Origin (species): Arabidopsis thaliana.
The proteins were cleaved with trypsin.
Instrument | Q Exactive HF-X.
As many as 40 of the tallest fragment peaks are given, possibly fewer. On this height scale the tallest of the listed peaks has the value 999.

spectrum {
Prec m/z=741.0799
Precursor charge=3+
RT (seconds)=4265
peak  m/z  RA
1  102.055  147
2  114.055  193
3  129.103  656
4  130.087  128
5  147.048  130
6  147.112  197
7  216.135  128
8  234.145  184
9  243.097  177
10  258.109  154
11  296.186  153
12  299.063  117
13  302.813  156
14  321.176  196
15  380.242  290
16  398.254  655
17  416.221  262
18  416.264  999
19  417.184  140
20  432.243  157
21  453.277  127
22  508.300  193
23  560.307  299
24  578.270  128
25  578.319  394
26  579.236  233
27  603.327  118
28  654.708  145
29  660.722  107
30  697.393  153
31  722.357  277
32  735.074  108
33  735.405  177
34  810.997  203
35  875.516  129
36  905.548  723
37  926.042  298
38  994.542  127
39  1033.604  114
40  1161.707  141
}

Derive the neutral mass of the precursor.
Neutral mass: 2220.218 Da; formula: (m/z − 1.00728) × 3.

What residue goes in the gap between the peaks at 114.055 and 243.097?
The distance between the peaks is 129.042, which fits the residue mass of glutamate (E), 129.043.

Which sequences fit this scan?
1) [+42.0106]-AEQTEKAFLKQPKVFLSSK: 0.99

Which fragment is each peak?
905.548 (y8) | 129.103 (y1-H2O) | 926.042 (y16++) | 810.997 (y14++) | 147.112 (y1) | 321.176 (y3) | 114.055 (b1) | 508.300 (y9-H2O++) | 234.145 (y2) | 735.405 (p-NH3+++) | 243.097 (b2) | 102.055 (immonium E) | 1161.707 (y10) | 875.516 (y15++) | 216.135 (y2-H2O) | 130.087 (y1-NH3) | 453.277 (y8++) | 994.542 (b17++) | 1033.604 (y9) | 735.074 (p-H2O+++)

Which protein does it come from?
Small ribosomal subunit protein uS17z (RPS11A, P16181), residues 2 to 20 (shared; other genes: 2).

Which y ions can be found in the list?
y1, y2, y3, y8, y9, y10, y14, y15 and y16.